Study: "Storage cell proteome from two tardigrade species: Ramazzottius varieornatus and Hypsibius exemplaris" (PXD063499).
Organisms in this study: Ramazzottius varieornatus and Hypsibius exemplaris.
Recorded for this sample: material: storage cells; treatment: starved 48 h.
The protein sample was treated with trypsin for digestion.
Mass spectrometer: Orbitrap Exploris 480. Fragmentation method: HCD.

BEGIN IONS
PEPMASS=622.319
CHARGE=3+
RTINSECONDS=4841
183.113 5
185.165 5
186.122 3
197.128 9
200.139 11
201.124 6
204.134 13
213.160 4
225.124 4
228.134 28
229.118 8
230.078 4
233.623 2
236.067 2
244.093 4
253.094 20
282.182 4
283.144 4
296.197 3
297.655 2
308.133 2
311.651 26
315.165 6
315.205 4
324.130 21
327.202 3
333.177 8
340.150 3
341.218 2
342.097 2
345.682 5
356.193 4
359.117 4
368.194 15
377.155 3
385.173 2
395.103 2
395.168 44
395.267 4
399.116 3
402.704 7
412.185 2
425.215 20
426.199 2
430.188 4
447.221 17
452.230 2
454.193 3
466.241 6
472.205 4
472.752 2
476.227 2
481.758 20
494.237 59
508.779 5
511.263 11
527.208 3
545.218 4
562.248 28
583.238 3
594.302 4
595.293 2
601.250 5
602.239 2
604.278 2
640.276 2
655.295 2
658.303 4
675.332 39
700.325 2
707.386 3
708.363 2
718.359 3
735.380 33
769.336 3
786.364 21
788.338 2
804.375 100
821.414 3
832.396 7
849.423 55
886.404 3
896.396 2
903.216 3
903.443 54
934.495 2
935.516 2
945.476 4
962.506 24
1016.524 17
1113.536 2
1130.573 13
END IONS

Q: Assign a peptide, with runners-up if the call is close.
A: {"DHAAVQINLVELDNEGK": "firm"}

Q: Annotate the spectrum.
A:
mz,ion
804.375,y7
494.237,b5
849.423,b8
903.443,y8
395.168,b4
675.332,y6
735.380,b7
228.134,internal VQ
562.248,y5
311.651,b6^2
962.506,b9
786.364,y7-18
324.130,b3
253.094,b2
425.215,b8^2
481.758,b9^2
1016.524,y9
447.221,y4
368.194,b7^2
1130.573,y10
204.134,y2
200.139,internal VQ-28
229.118,internal VE
333.177,y3
832.396,b8-17
201.124,internal VE-28
315.165,y3-18
466.241,a5
185.165,internal LV-28
213.160,internal LV
545.218,y5-17
472.205,internal ELDN
658.303,y6-17
244.093,internal NE
356.193,internal QIN
230.078,internal DN
945.476,b9-17
377.155,b4-18
707.386,a7
718.359,b7-17
327.202,internal NLV
186.122,y2-18
472.752,b9-18^2
452.230,y8^2
341.218,internal VQI
1113.536,y10-17
476.227,b5-18

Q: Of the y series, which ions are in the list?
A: y2, y3, y4, y5, y6, y7, y8, y9 and y10.

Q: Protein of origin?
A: Small ribosomal subunit protein eS21 (BV898_11123, A0A1W0WHD7, Hypsibius exemplaris), residues 98 to 114.